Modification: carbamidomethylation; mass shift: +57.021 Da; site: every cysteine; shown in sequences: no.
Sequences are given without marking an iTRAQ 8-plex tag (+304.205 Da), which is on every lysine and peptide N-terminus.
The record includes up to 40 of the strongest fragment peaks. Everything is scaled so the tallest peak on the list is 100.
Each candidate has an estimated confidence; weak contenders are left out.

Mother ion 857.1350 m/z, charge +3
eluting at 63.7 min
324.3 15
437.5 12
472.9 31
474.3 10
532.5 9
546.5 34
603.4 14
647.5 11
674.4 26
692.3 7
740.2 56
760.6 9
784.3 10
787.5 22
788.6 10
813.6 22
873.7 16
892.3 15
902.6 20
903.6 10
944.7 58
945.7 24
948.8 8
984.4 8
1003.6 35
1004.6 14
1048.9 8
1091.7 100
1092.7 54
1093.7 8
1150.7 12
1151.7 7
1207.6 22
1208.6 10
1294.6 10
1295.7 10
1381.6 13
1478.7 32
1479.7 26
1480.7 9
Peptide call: RADILAFPSSGFTDLAEIVSR
Confidence in the match: firm, 99%
Calculated monoisotopic mass: 2568.3855 Da
Explained intensity: 97%
Backbone bonds with an ion: 16 of 20
From protein: Patatin-like phospholipase domain containing 6 (Pnpla6, M0R715)
Position in protein: 1265-1285
Precursor neutral mass: 2568.383 Da
Order not fixed by the main ion series: R1-A2, I18-R21
Fragment annotation:
ion	m/z
y4+	474.3
y5+	603.4
y6+	674.4
y7+	787.5
y8+	902.6
y9+	1003.6
y10+	1150.7
y11+	1207.6
y12+	1294.6
y13+	1381.6
y14+	1478.7
y14++	740.2
y15++	813.6
b2+	532.5
b3+	647.5
b3++	324.3
b4+	760.6
b5+	873.7
b5++	437.5
b6+	944.7
b6++	472.9
b7+	1091.7
b7++	546.5
b12++	784.3
b14++	892.3
b15++	948.8
b16++	984.4
b17++	1048.9
y7+ 13C	788.6
y8+ 13C	903.6
b6+ 13C	945.7
y9+ 13C	1004.6
b7+ 13C	1092.7
y10+ 13C	1151.7
y11+ 13C	1208.6
y12+ 13C	1295.7
y14+ 13C	1479.7

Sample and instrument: Organism of origin: Rattus rattus. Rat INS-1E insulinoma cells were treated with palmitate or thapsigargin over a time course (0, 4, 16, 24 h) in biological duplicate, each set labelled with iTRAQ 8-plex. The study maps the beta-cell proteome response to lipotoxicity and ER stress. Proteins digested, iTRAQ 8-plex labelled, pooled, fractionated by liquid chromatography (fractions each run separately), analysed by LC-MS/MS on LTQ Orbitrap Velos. Recorded for this sample: material: INS-1E insulinoma cells; strain: INS-1E. Proteins were cut into peptides with trypsin. Instrument: LTQ Orbitrap Velos (fragmentation by CID). Fragments were measured at unit resolution, so match them within 0.5 m/z.